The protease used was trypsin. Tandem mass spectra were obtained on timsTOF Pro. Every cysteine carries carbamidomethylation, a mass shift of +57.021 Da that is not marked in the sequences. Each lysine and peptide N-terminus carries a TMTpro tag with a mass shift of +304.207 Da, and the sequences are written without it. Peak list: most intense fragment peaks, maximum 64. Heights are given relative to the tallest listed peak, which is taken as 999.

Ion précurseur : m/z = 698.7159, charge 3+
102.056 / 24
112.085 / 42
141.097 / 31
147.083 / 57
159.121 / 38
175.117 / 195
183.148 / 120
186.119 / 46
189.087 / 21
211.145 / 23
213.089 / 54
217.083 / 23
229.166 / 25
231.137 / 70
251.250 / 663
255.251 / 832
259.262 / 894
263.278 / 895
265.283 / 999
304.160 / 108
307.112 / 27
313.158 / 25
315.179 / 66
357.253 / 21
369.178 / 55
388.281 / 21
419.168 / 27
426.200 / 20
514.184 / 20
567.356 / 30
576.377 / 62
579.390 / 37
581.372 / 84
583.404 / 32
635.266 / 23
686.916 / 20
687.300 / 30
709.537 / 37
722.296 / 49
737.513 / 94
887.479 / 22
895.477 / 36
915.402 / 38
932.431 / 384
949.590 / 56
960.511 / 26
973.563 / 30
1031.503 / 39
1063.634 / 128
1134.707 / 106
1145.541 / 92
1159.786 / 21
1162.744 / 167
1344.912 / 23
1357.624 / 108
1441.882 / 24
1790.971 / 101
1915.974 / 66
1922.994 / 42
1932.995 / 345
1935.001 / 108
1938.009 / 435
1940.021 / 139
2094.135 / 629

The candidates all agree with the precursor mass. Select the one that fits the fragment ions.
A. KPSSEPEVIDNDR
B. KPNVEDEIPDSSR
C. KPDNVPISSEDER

C, peptide KPDNVPISSEDER. The matched b and y ions number 4 for A, 4 for B and 14 for C.

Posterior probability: 99%
Assigned peaks:
2094.135: precursor
932.431: y8
175.117: y1
1063.634: b4
304.160: y2
1357.624: y12
1790.971: b11
737.513: b1
1145.541: y10
949.590: b3
722.296: y6
112.085: imm. R-NH3
1031.503: y9
915.402: y8-NH3
960.511: b12²⁺
102.056: imm. E
1441.882: b8-H2O
635.266: y5
887.479: b11-NH3²⁺
686.916: b7²⁺